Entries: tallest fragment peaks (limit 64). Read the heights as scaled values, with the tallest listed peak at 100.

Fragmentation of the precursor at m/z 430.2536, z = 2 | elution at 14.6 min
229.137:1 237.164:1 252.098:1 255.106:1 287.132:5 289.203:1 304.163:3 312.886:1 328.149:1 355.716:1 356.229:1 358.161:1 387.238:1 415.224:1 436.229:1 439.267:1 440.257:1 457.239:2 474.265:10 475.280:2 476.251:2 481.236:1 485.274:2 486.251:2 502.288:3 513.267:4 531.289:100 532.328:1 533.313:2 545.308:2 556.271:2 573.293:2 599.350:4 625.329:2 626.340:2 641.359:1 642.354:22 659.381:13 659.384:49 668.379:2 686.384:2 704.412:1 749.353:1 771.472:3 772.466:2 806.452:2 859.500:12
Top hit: SLKGGLER - 0.99
Modifications: none | Monoisotopic mass: 858.4923 Da | Backbone bonds with an ion: 5 of 7 | From protein: TonB-dependent outer membrane receptor (CCNA_01034, A0A0H3C8G9) | Residues: 432-439 | Measured neutral mass: 858.493 Da
Annotated peaks:
229.137 1 ?
237.164 1 ?
252.098 1 ?
255.106 1 ?
287.132 5 y2-NH3
289.203 1 ?
304.163 3 y2
312.886 1 ?
328.149 1 ?
355.716 1 ?
356.229 1 int LKGG
358.161 1 ?
387.238 1 ?
415.224 1 ?
436.229 1 ?
439.267 1 ?
440.257 1 ?
457.239 2 y4-NH3
474.265 10 y4
475.280 2 ?
476.251 2 ?
481.236 1 ?
485.274 2 ?
486.251 2 ?
502.288 3 ?
513.267 4 ?
531.289 100 y5
532.328 1 ?
533.313 2 ?
545.308 2 ?
556.271 2 ?
573.293 2 ?
599.350 4 ?
625.329 2 ?
626.340 2 ?
641.359 1 ?
642.354 22 y6-NH3
659.381 13 ?
659.384 49 y6
668.379 2 ?
686.384 2 ?
704.412 1 ?
749.353 1 ?
771.472 3 ?
772.466 2 y7
806.452 2 ?
859.500 12 prec

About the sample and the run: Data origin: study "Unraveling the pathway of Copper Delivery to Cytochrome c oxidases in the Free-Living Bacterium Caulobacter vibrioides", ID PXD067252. Source species: Caulobacter vibrioides NA1000. The sample: strain: NA1000; material: whole cells. Digestion: trypsin. Acquisition was done on timsTOF Pro.